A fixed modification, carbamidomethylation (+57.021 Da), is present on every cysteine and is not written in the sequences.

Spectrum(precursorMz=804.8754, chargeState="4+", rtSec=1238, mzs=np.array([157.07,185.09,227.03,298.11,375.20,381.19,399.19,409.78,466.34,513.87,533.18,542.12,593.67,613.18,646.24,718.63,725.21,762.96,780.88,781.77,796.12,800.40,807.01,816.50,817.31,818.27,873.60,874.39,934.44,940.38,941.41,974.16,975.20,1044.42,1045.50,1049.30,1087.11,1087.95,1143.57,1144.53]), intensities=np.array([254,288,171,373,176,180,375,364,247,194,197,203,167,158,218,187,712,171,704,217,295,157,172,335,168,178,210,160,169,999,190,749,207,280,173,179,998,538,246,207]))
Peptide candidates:
  SPLTPANHILPEAEDAPYGGHTN(+0.98)GGQTDAER (low, 60%)
  SPLTPANHILPEAEDAPYGGHTNGGQ(+0.98)TDAER (very low, 10%)
  something else (very low, 30%)
Labelled peaks, taking the likeliest candidate: 157.07: a(2) or y(1)-18; 185.09: b(2); 298.11: b(3); 375.20: y(3); 381.19: b(4)-18; 399.19: b(4); 409.78: b(8)^2; 466.34: b(9)^2; 593.67: y(11)^2; 725.21: y(21)^3; 762.96: y(22)^3; 780.88: y(15)^2; 816.50: y(16)^2; 818.27: b(8); 940.38: y(27)^3; 974.16: y(19)^2; 1044.42: b(10); 1045.50: b(10) isotope; 1049.30: y(10); 1087.11: y(21)^2; 1143.57: y(22)^2

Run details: Organisms in this study: Drosophila melanogaster and Homo sapiens. Experimental condition: strain: S2. Digestion of the proteins employed trypsin. Data were collected on Orbitrap Fusion. Fragments were measured at unit resolution, so match them within 0.5 m/z.